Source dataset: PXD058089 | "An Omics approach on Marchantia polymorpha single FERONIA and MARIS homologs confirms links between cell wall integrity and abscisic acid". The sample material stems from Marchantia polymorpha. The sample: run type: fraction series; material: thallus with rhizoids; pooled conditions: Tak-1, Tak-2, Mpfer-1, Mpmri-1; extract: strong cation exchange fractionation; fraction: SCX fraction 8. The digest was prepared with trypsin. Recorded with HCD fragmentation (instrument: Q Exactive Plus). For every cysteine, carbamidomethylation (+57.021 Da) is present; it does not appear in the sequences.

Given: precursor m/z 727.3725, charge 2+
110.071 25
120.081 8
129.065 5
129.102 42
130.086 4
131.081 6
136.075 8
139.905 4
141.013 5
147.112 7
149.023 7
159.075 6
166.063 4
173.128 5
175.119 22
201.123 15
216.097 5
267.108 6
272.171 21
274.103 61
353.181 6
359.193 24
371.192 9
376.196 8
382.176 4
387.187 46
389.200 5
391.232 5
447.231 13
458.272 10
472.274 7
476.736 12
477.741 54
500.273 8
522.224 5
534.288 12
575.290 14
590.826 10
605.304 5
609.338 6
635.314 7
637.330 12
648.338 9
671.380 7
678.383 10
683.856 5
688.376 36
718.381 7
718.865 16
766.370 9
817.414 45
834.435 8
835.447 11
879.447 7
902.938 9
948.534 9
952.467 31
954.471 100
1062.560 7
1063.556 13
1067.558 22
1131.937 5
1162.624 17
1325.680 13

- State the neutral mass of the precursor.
  The m/z less the proton mass (1.00728), all multiplied by 2, is 1452.730 Da.

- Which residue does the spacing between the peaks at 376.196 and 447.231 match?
  A gap of 71.035 fits alanine (A), residue mass 71.037.

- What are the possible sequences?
  SADLIHELQASNR, probability 0.99

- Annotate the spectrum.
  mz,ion
175.119,y1
376.196,y3
447.231,y4
575.290,y5
688.376,y6
817.414,y7
954.471,y8
477.741,y8(2+)
1067.558,y9
534.288,y9(2+)
590.826,y10(2+)
648.338,y11(2+)
683.856,y12(2+)
159.075,b2
274.103,b3
387.187,b4
500.273,b5
637.330,b6
766.370,b7
879.447,b8
1162.624,y10-H2O
131.081,a2
359.193,a4
472.274,a5
609.338,a6
718.865,precursor-NH3(2+)
267.108,internal-HE
353.181,internal-ELQ-H2O
371.192,internal-ELQ
110.071,immonium H

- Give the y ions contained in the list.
  y1, y3, y4, y5, y6, y7, y8, y9, y10, y11 and y12.

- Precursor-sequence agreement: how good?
  Calc. m/z 727.3733, error -1.1 ppm.

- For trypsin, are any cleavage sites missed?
  No, none.

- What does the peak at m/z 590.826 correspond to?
  m/z 590.826 is assigned as y10(2+), that is, the last 10 residues (LIHELQASNR), charge 2+.